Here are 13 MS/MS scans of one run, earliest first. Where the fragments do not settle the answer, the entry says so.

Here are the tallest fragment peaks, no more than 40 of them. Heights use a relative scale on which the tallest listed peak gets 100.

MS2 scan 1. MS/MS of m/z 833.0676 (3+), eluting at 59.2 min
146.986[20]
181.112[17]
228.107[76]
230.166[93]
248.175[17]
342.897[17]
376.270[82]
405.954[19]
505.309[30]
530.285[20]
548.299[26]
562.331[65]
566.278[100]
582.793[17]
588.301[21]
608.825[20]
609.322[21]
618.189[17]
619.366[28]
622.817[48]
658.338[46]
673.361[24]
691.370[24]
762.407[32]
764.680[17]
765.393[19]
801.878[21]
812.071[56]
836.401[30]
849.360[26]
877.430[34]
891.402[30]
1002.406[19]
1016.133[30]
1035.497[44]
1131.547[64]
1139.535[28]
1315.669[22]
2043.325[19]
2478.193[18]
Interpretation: (+229.16)-LC(+57.02)RVEQ(+0.98)DLAM(+15.99)GTDAEGEK(+229.16)
Estimated probability: 0.90
Assignments:
y1 +K(+229.16)	376.270
y2 +E	505.309
y3 +G	562.331
y4 +E	691.370
y5 +A	762.407
y6 +D	877.430
y8 +GT	1035.497
b7	1131.547
b7++	566.278
b8++ +L	622.817
b9 +A	1315.669
b9++	658.338
y4-H2O	673.361
b12-H2O++	801.878
intact tag	230.166

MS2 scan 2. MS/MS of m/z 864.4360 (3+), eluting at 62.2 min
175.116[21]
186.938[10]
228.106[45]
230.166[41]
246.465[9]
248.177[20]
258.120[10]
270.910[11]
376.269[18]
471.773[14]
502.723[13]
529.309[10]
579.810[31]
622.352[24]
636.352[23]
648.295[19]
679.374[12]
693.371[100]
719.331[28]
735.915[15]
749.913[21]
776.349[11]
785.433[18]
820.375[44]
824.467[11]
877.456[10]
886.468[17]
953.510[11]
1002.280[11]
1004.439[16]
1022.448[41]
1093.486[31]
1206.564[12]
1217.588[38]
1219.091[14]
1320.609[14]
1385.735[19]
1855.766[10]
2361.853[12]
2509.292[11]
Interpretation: (+229.16)-VNERIETSINLAW(+15.99)TAGSNNTR
Estimated probability: 0.40
Assignments:
y1 +R	175.116
y6	648.295
y7 +A	719.331
y8 +T	820.375
y9 +W(+15.99)	1022.448
y10 +A	1093.486
y11 +L	1206.564
y12 +N	1320.609
b8++	579.810
b9++ +I	636.352
b10 +N	1385.735
b10++	693.371
b11++ +L	749.913
b12++ +A	785.433
b13++ +W(+15.99)	886.468
y9-H2O	1004.439
y9-H2O++	502.723
b5-NH3	824.467
b6-NH3	953.510
b13-H2O++	877.456
intact tag	230.166

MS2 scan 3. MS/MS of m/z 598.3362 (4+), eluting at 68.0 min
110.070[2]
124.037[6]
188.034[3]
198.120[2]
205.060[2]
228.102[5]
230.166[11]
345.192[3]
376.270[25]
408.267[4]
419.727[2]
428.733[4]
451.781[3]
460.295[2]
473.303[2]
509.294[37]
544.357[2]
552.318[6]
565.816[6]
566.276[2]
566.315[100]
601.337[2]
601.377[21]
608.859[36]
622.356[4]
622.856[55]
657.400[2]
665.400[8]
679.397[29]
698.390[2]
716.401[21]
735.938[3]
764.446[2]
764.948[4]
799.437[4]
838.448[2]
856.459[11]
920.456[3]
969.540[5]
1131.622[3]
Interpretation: (+229.16)-DIK(+229.16)SDNILLGM(+15.99)DGS(-18.01)VK(+229.16)
Estimated probability: 0.85
Assignments:
y1 +K(+229.16)	376.270
y3 +S(-18.01)V	544.357
y4 +G	601.377
y5 +D	716.401
y7 +GM(+15.99)	920.456
b1 +(+229.16)-D	345.192
b3++ +IK(+229.16)	408.267
b4++ +S	451.781
b5++ +D	509.294
b6 +N	1131.622
b6++	566.315
b7++ +I	622.856
b8++ +L	679.397
b9++ +L	735.938
b10++ +G	764.446
y5-H2O	698.390
y6-CH4SO	799.437
y7-CH4SO	856.459
y8-CH4SO	969.540
internal GM(+15.99)	205.060
intact tag	230.166
b10++ iso1	764.948

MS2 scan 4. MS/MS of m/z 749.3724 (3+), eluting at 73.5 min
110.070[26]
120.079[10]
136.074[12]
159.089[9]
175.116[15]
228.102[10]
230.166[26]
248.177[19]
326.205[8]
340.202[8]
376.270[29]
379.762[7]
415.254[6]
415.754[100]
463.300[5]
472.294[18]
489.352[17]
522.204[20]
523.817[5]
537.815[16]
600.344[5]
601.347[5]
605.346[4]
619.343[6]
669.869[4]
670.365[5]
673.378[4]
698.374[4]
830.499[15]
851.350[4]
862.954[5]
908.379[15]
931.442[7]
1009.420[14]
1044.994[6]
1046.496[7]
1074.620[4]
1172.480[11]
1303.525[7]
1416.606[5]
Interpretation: not identified

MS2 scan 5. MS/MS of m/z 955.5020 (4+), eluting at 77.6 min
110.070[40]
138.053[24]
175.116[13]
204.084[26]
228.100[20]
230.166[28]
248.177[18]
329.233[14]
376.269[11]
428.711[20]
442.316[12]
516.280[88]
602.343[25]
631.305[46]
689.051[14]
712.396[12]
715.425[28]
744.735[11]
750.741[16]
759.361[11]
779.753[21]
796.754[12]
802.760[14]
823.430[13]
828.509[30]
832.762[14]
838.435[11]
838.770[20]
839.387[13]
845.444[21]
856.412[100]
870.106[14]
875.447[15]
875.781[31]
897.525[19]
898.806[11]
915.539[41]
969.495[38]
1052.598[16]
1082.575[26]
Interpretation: (+229.16)-VIC(+57.02)ILSHPIK(+229.16)NTNDANSC(+57.02)QIIIPQN(+0.98)QVNR
Estimated probability: 0.90
Alternatives: (+229.16)-VIC(+57.02)ILSHPIK(+229.16)NTNDANSC(+57.02)QIIIPQNQVN(+0.98)R - 0.05
The fragments leave the site open.
Assignments (top candidate):
y1 +R	175.116
y4 +QVN	516.280
y5 +N(+0.98)	631.305
y6 +Q	759.361
y7 +P	856.412
y7++	428.711
y8 +I	969.495
y9 +I	1082.575
b1 +(+229.16)-V	329.233
b2 +I	442.316
b3 +C(+57.02)	602.343
b4 +I	715.425
b5 +L	828.509
b6 +S	915.539
b7 +H	1052.598
b15+++	712.396
b18+++ +NSC(+57.02)	832.762
b19+++ +Q	875.447
y7-NH3	839.387
b6-H2O	897.525
imm. H	110.070
intact tag	230.166
b19+++ iso1	875.781

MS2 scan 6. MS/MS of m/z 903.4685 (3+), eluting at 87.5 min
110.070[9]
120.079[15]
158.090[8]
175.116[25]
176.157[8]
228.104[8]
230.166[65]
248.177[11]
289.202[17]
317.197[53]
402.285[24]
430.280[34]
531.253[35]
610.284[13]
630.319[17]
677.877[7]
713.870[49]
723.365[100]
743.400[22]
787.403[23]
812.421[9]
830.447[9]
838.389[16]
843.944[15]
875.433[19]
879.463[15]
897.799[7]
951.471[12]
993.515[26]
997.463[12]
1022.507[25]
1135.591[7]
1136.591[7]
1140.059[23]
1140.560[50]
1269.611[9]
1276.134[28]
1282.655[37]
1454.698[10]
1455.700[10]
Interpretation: (+229.16)-SIPDGS(-18.01)EK(+229.16)GDFIALDLGGSSFR
Estimated probability: 0.20
Alternatives: (+229.16)-SIPD(-18.01)GSEK(+229.16)GDFIALDLGGSSFR - 0.10; (+229.16)-SIPDGSE(-18.01)K(+229.16)GDFIALDLGGSSFR - 0.05
The fragments leave the site open.
Assignments (top candidate):
y1 +R	175.116
y6	610.284
y7 +L	723.365
y8 +D	838.389
y9 +L	951.471
y10 +A	1022.507
y11 +I	1135.591
y12 +F	1282.655
y14 +GD	1454.698
y20++	1140.059
b1 +(+229.16)-S	317.197
b2 +I	430.280
b10++	713.870
b11++ +F	787.403
b12++ +I	843.944
b13++ +A	879.463
b15++ +LD	993.515
y1-NH3	158.090
a1	289.202
a2	402.285
imm. F	120.079
intact tag	230.166
y11 iso1	1136.591
y20++ iso1	1140.560
y14 iso1	1455.700

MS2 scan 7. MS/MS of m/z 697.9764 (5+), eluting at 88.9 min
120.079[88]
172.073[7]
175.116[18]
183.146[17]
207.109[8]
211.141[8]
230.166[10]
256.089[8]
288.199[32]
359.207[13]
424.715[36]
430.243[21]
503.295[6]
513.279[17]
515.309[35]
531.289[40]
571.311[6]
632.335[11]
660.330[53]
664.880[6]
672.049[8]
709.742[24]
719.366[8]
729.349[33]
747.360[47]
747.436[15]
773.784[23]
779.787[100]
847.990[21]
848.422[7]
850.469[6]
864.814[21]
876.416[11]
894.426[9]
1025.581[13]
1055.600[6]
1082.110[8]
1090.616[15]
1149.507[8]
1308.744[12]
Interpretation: none found

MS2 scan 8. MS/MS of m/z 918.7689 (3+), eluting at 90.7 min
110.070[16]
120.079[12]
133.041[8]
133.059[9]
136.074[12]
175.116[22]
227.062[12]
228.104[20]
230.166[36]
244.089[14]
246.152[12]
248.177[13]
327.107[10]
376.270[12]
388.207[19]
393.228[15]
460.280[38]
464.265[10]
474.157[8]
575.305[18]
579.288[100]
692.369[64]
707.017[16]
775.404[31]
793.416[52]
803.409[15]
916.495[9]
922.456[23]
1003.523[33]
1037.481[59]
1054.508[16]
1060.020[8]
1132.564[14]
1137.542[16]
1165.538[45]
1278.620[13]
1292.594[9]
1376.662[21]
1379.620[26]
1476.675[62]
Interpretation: (+229.16)-YADLTEDQLPSC(+57.02)ESLK(+100.02)DTIAR
Estimated probability: 0.90
Assignments:
y1 +R	175.116
y2 +A	246.152
y4 +TI	460.280
y5 +D	575.305
y6 +K(+100.02)	803.409
y7 +L	916.495
y8 +S	1003.523
y9 +E	1132.564
y10 +C(+57.02)	1292.594
y11 +S	1379.620
y12 +P	1476.675
b1 +(+229.16)-Y	393.228
b2 +A	464.265
b3 +D	579.288
b4 +L	692.369
b5 +T	793.416
b6 +E	922.456
b7 +D	1037.481
b8 +Q	1165.538
b9 +L	1278.620
b5-H2O	775.404
a8	1137.542
internal DQ	244.089
internal PSC(+57.02)E	474.157
imm. C(cam)	133.041
imm. Y	136.074
intact tag	230.166

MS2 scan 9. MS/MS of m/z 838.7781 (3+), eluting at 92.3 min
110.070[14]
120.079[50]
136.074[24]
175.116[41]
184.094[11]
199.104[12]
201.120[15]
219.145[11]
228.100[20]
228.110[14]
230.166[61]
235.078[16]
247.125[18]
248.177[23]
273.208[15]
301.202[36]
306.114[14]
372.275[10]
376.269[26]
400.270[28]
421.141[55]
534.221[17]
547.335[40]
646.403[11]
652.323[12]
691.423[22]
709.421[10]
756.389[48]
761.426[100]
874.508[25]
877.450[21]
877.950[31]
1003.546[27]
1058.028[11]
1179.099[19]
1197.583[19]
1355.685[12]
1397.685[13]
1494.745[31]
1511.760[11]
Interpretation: (+229.16)-AVFVDLEPTVID(-18.01)EIRNGPYR
Estimated probability: 0.20
Alternatives: (+229.16)-AVFVDLEPTVIDE(-18.01)IRNGPYR - 0.10
The fragments leave the site open.
Assignments (top candidate):
y1 +R	175.116
y13	1511.760
y13++	756.389
y15++ +LE	877.450
y18++ +FVD	1058.028
b1 +(+229.16)-A	301.202
b2 +V	400.270
b3 +F	547.335
b4 +V	646.403
b5 +D	761.426
b6 +L	874.508
b7 +E	1003.546
y10-NH3	1197.583
y12-NH3	1397.685
y13-NH3	1494.745
a1	273.208
a2	372.275
internal PT	199.104
internal TV	201.120
imm. F	120.079
imm. Y	136.074
intact tag	230.166
y15++ iso1	877.950

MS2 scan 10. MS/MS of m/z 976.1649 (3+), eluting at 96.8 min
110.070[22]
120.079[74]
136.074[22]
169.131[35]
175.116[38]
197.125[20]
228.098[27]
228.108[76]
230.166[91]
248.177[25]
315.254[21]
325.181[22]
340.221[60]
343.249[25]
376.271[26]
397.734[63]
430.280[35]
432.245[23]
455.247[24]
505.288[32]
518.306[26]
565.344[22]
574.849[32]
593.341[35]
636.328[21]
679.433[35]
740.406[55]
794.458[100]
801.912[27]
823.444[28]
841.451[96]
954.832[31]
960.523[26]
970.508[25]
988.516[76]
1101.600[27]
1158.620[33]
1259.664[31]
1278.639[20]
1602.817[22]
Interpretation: (+229.16)-ISYFTFIGTPVQATNM(+15.99)N(+0.98)DFK(+229.16)R via the M+1 peak
Estimated probability: 0.85
Assignments:
y1 +R	175.116
y3 +FK(+229.16)	679.433
y3++	340.221
y4 +D	794.458
y4++	397.734
y5++ +N(+0.98)	455.247
b1 +(+229.16)-I	343.249
b2 +S	430.280
b3 +Y	593.341
b4 +F	740.406
b5 +T	841.451
b6 +F	988.516
b7 +I	1101.600
b8 +G	1158.620
b9 +T	1259.664
y9-CH4SO	1278.639
y12-CH4SO	1602.817
b5-H2O	823.444
b6-H2O	970.508
a1	315.254
a3	565.344
a6	960.523
internal PV-CO	169.131
internal PV	197.125
internal PVQ	325.181
imm. F	120.079
imm. Y	136.074
intact tag	230.166

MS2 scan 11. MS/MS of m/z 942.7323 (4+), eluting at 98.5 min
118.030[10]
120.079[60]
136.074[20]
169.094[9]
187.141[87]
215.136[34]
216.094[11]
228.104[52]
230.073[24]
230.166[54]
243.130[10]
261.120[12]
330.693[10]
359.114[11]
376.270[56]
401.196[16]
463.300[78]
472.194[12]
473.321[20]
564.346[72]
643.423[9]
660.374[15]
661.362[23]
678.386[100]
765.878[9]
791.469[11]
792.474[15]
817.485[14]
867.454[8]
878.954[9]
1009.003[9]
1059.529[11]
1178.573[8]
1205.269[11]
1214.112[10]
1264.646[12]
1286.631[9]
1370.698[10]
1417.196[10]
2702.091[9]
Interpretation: TLNDELEIIEGM(+15.99)K(+229.16)FDRGYISPYFINTSK(+229.16)
Estimated probability: 0.60
Assignments:
y1 +K(+229.16)	376.270
y2 +S	463.300
y3 +T	564.346
y4 +N	678.386
y5 +I	791.469
b2 +TL	215.136
y4-H2O	660.374
y4-NH3	661.362
y4-H2O++	330.693
a2	187.141
internal NT	216.094
internal ND	230.073
internal EL	243.130
internal PY	261.120
internal NDE	359.114
internal LNDE	472.194
imm. F	120.079
imm. Y	136.074
intact tag	230.166

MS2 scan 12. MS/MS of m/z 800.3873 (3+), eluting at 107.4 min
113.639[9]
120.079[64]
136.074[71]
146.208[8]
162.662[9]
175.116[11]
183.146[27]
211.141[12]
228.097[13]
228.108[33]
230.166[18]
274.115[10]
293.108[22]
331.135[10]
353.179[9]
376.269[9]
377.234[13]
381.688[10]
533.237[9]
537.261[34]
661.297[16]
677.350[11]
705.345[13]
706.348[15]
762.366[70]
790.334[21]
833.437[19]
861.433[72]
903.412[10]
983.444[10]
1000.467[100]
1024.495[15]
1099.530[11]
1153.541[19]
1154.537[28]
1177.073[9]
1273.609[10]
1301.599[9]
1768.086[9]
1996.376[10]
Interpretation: (+229.16)-FC(+57.02)PAGVYEFVPLEQGD(-18.01)GFR
Estimated probability: 0.85
Assignments:
y1 +R	175.116
y5	533.237
y6 +Q	661.297
y7 +E	790.334
y8 +L	903.412
y9 +P	1000.467
y10 +V	1099.530
b1 +(+229.16)-F	377.234
b2 +C(+57.02)	537.261
b4 +PA	705.345
b5 +G	762.366
b6 +V	861.433
b7 +Y	1024.495
b8 +E	1153.541
y9-NH3	983.444
a4	677.350
a6	833.437
internal PL-CO	183.146
internal PL	211.141
internal YE	293.108
imm. F	120.079
imm. Y	136.074
intact tag	230.166

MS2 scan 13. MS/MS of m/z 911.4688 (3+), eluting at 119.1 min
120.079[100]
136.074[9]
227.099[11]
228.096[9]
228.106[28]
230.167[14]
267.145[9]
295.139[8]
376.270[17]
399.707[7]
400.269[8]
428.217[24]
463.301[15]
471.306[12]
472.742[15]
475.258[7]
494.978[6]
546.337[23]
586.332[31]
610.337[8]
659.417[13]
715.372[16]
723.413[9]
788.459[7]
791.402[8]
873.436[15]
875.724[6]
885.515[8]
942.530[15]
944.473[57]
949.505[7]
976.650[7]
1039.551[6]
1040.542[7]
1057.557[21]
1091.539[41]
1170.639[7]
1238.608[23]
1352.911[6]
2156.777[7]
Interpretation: (+229.16)-AVAN(+0.98)ETGAFFFLIN(+0.98)GPEIM(+15.99)SK(+229.16)
Estimated probability: 0.90
Alternatives: (+229.16)-AVAN(+0.98)ETGAFFFLINGPEIM(+15.99)SK(+229.16) via the M+1 peak - 0.05
The extra dalton could be deamidation or an isotope peak.
Assignments (top candidate):
y1 +K(+229.16)	376.270
y2 +S	463.301
y3 +M(+15.99)	610.337
y4 +I	723.413
y6 +PE	949.505
y6++	475.258
b2 +(+229.16)-AV	400.269
b3 +A	471.306
b4 +N(+0.98)	586.332
b5 +E	715.372
b7 +TG	873.436
b8 +A	944.473
b9 +F	1091.539
b10 +F	1238.608
y3-CH4SO	546.337
y4-CH4SO	659.417
y5-CH4SO	788.459
y6-CH4SO	885.515
y7-CH4SO	942.530
y8-CH4SO	1057.557
y9-CH4SO	1170.639
internal PE	227.099
internal FF-CO	267.145
internal FF	295.139
imm. F	120.079
intact tag	230.167

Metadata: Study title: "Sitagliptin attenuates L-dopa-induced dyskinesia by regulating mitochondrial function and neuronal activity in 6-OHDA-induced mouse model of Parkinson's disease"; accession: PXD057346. Species sampled: Mus musculus. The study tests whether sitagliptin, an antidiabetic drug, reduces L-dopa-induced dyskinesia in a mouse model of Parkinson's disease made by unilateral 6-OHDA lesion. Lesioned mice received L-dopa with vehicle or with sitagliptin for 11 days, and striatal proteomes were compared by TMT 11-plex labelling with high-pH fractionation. Sample details: run type: fraction series; material: striatum; mixed conditions: vehicle + L-dopa and sitagliptin + L-dopa; fraction: fraction 03. Protein cleavage by trypsin. Measured on Orbitrap Exploris 240 (HCD).